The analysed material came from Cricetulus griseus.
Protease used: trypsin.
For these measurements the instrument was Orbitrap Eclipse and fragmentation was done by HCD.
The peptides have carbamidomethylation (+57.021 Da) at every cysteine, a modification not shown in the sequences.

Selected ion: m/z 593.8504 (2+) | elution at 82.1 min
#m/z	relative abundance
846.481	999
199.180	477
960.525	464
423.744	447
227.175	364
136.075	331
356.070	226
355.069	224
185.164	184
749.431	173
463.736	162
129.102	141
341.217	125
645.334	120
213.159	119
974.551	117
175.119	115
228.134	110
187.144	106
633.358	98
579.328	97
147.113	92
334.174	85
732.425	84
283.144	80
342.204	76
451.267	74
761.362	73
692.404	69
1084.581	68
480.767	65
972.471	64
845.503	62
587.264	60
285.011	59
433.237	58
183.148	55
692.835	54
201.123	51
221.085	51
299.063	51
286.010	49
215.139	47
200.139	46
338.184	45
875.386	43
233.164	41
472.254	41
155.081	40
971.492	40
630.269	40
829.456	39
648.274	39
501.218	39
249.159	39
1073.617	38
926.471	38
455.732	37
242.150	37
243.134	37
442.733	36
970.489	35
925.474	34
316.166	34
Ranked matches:
* LLNPGLQLYR [99%]
Modifications: none
Molecular formula: C55H91N15O14
Calculated mass: 1185.6870 Da
Share of listed intensity explained: 56%
Precursor neutral mass: 1185.686 Da
Residues whose order the peaks leave open: none
Ion assignments:
y7	846.481
a2	199.180
y8	960.525
y7++	423.744
b2	227.175
immonium Y	136.075
y6	749.431
b3	341.217
y1	175.119
internal LN	228.134
y4	579.328
y3	451.267
y5	692.404
y8++	480.767
internal LN-CO	200.139
y2	338.184
y8-NH3++	472.254
internal PG	155.081
y7-NH3	829.456
y9	1073.617
internal LQ	242.150